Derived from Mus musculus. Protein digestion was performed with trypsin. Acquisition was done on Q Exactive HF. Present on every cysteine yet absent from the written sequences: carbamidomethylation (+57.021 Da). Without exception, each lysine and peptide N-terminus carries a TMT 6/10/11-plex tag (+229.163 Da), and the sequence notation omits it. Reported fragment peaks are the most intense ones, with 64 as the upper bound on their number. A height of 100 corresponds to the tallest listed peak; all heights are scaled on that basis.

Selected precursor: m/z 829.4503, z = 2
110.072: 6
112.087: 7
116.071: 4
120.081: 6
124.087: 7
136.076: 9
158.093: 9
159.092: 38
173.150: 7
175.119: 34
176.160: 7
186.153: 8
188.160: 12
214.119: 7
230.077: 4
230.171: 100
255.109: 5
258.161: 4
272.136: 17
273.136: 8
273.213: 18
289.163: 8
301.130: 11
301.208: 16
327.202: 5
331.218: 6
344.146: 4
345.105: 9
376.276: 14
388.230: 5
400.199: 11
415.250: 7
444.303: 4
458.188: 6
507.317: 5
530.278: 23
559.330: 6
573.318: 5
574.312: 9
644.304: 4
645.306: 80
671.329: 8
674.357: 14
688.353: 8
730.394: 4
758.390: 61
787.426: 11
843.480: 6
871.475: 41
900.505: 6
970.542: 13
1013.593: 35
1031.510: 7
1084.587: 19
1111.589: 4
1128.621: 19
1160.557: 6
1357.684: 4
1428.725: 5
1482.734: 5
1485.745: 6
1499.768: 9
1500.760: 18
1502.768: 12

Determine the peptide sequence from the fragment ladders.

The neutral mass is 1656.886 Da for the 2+ precursor at m/z 829.4503.

Reading the y ions from the C-terminus, with water plus a proton (19.018) as the start:
y1 175.119: +156.101 = R
y2 289.163: +114.044 = N
y3 388.230: +99.067 = V
y4 574.312: +186.082 = W
y5 688.353: +114.041 = N
y6 787.426: +99.073 = V
y7 900.505: +113.079 = L/I
y8 1013.593: +113.088 = L/I
y9 1128.621: +115.028 = D
y11 1357.684: +229.063 = possibly D + N
Final y -> MH+: 300.21 = A with the terminal +229.16

b series, read from the N-terminus, starting from a proton (1.007):
b1 301.208: +300.201 = A with the terminal +229.16
b2 415.250: +114.042 = N
b3 530.278: +115.028 = D
b4 645.306: +115.028 = D
b5 758.390: +113.084 = L/I
b6 871.475: +113.085 = L/I
b7 970.542: +99.067 = V
b8 1084.587: +114.045 = N

For the matched peptide, ANDDIIVNWVNR, the calculated mass is 1656.879 Da. Caveat: nothing in these steps tells L from I.

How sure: 99%
Assignments: [(112.09, "immonium R-NH3"), (158.09, "y1-NH3"), (159.09, "immonium W"), (175.12, "y1"), (214.12, "internal VN"), (230.08, "internal ND"), (230.17, "whole tag"), (272.14, "y2-NH3"), (273.14, "internal NW-CO"), (273.21, "a1"), (289.16, "y2"), (301.13, "internal NW"), (301.21, "b1"), (327.20, "internal IVN"), (344.15, "internal DDI"), (345.11, "internal NDD"), (388.23, "y3"), (400.20, "internal VNW"), (415.25, "b2"), (458.19, "internal NDDI"), (530.28, "b3"), (574.31, "y4"), (645.31, "b4"), (671.33, "y5-NH3"), (688.35, "y5"), (730.39, "a5"), (758.39, "b5"), (787.43, "y6"), (843.48, "a6"), (871.48, "b6"), (900.51, "y7"), (970.54, "b7"), (1013.59, "y8"), (1084.59, "b8"), (1111.59, "y9-NH3"), (1128.62, "y9"), (1357.68, "y11")]